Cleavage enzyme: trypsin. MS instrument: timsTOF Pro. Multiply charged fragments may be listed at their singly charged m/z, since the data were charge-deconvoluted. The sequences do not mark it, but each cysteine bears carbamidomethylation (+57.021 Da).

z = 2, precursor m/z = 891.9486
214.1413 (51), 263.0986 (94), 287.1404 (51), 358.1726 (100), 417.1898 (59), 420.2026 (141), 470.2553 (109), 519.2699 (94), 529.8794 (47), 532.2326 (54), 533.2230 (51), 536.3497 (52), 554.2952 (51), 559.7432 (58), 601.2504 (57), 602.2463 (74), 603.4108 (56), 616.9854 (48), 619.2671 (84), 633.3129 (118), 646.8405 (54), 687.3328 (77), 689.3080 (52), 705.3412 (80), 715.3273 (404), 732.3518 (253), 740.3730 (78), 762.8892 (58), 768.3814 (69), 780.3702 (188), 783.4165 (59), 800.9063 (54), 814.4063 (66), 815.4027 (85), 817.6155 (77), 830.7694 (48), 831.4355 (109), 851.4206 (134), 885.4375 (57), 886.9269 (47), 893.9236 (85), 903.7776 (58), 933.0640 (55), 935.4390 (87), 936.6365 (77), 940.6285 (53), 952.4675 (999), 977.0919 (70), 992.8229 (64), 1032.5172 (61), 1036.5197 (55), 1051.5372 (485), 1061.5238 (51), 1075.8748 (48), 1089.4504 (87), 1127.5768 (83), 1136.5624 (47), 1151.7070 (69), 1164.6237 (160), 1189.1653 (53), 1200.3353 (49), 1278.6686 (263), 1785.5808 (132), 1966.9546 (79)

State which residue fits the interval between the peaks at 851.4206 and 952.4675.
Gap 101.0469: threonine (T), residue mass 101.0477.

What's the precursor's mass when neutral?
Applying (m/z − 1.00728) × 2 yields 1781.883 Da.

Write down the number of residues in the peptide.
16 residues.

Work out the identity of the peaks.
  420.2026 y4
  519.2699 y5 +V
  633.3129 y6 +N
  780.3702 y7 +F
  851.4206 y8 +A
  952.4675 y9 +T
  1051.5372 y10 +V
  1164.6237 y11 +L
  1278.6686 y12 +N
  263.0986 b2 +N(deam)F
  619.2671 b5 +LEN
  732.3518 b6 +L
  831.4355 b7 +V
  935.4390 y9-17
  358.1726 b3-18
  601.2504 b5-18
  602.2463 b5-17
  715.3273 b6-17
  814.4063 b7-17
  470.2553 LENL internal

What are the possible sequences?
N(deam)FLENLVTAFNVGSEK
Confidence in the match: 0.98

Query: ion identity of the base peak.
m/z 952.4675 represents y9, namely the last 9 residues (TAFNVGSEK), charge 1+.

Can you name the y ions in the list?
y4, y5, y6, y7, y8, y9, y10, y11 and y12.